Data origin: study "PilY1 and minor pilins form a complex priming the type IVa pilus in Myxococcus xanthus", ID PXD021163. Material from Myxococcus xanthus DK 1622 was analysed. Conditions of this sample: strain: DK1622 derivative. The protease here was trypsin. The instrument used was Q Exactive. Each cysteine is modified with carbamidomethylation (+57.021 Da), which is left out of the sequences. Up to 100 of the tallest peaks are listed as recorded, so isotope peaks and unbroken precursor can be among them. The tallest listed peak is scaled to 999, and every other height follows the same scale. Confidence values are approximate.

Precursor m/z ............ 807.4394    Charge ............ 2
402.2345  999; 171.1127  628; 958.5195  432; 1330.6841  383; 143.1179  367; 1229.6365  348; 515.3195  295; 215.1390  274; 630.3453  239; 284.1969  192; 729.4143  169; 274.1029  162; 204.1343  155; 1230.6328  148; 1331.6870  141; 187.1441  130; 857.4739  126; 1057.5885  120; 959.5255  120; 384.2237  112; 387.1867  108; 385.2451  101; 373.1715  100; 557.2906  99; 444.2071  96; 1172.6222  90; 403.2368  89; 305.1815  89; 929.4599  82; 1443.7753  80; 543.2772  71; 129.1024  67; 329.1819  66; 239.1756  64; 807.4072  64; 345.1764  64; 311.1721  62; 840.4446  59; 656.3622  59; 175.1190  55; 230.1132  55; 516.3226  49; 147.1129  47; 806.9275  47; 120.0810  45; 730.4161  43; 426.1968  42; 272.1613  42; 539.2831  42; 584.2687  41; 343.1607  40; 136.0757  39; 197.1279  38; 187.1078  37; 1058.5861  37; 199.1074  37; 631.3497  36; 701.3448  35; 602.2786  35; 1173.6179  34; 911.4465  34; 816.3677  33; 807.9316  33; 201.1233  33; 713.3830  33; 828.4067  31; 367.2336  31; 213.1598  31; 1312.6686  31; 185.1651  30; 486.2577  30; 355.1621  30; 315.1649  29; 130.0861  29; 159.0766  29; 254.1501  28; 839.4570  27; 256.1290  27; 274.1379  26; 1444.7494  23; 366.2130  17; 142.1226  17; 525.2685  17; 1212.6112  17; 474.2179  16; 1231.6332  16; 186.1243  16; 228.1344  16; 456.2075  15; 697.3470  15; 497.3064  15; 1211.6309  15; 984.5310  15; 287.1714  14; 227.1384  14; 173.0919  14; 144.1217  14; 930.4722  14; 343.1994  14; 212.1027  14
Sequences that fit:
  AVITGDVTQVDLPTGK - 0.99
Calculated monoisotopic mass: 1612.8672 Da
Precursor mass error: -1.8 ppm
Explained intensity: 87%
Backbone bonds with an ion: 14 of 15
Species: Myxococcus xanthus
Observed mass: 1612.864 Da
Interpreted peaks: y1-H2O at 129.1024; y1-NH3 at 130.0861; a2 at 143.1179; a2 13C at 144.1217; y1 at 147.1129; internal TG at 159.0766; b2 at 171.1127; internal VI-CO at 185.1651; y2-H2O at 186.1243; y2-NH3 at 187.1078; internal IT-CO at 187.1441; internal IT-H2O at 197.1279; internal PT at 199.1074; internal VT at 201.1233; y2 at 204.1343; internal TQ-H2O at 212.1027; internal VI at 213.1598; internal IT at 215.1390; internal QV at 228.1344; internal TQ at 230.1132; internal ITG-H2O at 254.1501; internal PTG at 256.1290; internal ITG at 272.1613; internal TGD at 274.1029; b3 at 284.1969; y3-H2O at 287.1714; y3 at 305.1815; internal VTQ-H2O at 311.1721; internal VTQ at 329.1819; internal QVD at 343.1607; b4-H2O at 367.2336; internal TGDV at 373.1715; y4-H2O at 384.2237; b4 at 385.2451; internal ITGD at 387.1867; y4 at 402.2345; y4 13C at 403.2368; internal DVTQ at 444.2071; y5-H2O at 497.3064; y5 at 515.3195; y5 13C at 516.3226; b6-H2O at 539.2831; b6 at 557.2906; y6 at 630.3453; y6 13C at 631.3497; b7 at 656.3622; y14-H2O²⁺ at 713.3830; y7 at 729.4143; y7 13C at 730.4161; y8-H2O at 839.4570; y8-NH3 at 840.4446; y8 at 857.4739; y9 at 958.5195; y9 13C at 959.5255; b10 at 984.5310; y10 at 1057.5885; y10 13C at 1058.5861; y11 at 1172.6222; y11 13C at 1173.6179; y12-H2O at 1211.6309; y12-NH3 at 1212.6112; y12 at 1229.6365; y12 13C at 1230.6328; y12 13C2 at 1231.6332; y13-H2O at 1312.6686; y13 at 1330.6841; y13 13C at 1331.6870; y14 at 1443.7753